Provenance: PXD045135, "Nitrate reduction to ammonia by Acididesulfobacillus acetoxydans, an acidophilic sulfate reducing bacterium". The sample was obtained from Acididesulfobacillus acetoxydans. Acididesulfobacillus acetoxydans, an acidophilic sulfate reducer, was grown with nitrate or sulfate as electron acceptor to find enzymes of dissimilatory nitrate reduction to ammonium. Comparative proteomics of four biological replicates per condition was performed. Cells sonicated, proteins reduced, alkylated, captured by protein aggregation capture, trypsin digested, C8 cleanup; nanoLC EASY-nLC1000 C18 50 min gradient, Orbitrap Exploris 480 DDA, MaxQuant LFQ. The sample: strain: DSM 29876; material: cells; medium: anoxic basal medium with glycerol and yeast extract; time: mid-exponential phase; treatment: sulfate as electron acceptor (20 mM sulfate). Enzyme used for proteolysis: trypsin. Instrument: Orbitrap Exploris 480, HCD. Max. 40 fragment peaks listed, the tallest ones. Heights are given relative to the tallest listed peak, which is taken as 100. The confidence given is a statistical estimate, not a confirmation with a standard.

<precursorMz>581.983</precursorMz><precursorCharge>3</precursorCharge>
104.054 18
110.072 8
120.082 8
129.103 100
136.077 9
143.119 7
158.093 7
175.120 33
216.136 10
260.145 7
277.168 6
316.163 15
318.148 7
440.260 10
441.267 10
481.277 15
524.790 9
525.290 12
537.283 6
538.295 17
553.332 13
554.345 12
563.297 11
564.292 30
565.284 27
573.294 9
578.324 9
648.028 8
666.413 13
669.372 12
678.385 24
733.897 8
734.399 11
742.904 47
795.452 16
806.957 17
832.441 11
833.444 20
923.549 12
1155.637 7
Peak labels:
175.120 → y1
553.332 → y4
277.168 → y4++
666.413 → y5
795.452 → y6
923.549 → y7
1155.637 → y9
578.324 → y9++
678.385 → y11++
742.904 → y12++
806.957 → y13++
260.145 → b2
158.093 → y1-NH3
669.372 → y11-H2O++
733.897 → y12-H2O++
734.399 → y12-NH3++
104.054 → imm M
110.072 → imm H
Plausible peptides:
- MKESLTMKEIHQIR: 99%
PTMs: none
Elemental formula: C74H130N22O22S2
Share of listed intensity explained: 43%
Backbone bonds with an ion: 9 of 13
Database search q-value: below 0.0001
Source protein: Uncharacterized protein (DEACI_1936, A0A8S0Y2X2)
Protein positions: 2-15
Neutral mass: 1742.927 Da